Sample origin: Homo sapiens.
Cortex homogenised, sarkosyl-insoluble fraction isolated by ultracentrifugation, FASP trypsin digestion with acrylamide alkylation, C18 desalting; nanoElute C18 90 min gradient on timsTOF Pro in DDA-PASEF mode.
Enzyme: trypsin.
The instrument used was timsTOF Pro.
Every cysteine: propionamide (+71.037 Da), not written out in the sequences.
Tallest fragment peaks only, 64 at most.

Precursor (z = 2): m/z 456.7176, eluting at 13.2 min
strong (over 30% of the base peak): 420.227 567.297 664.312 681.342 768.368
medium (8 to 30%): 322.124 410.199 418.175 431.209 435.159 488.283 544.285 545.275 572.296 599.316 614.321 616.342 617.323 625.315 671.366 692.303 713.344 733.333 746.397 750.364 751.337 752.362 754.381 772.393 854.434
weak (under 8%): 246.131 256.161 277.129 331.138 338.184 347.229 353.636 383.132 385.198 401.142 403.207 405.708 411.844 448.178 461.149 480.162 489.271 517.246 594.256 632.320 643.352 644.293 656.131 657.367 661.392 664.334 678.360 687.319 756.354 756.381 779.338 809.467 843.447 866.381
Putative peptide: GSSNFCVK
Match confidence: 98%
Monoisotopic mass: 911.4171 Da
Precursor error: +3.9 ppm
Explained intensity: 43%
Cleavages seen: 4 of 7
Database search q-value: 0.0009
Measured neutral mass: 911.421 Da
Order taken from the database: G1-S2, C6-K8
What each peak is: y6+ = 768.368; y4+ = 567.297; y5+ = 681.342; y3+ = 420.227; y5-NH3+ = 664.312; y6-NH3+ = 751.337; y6-H2O+ = 750.364; internal-FC = 322.124; y3-NH3+ = 403.207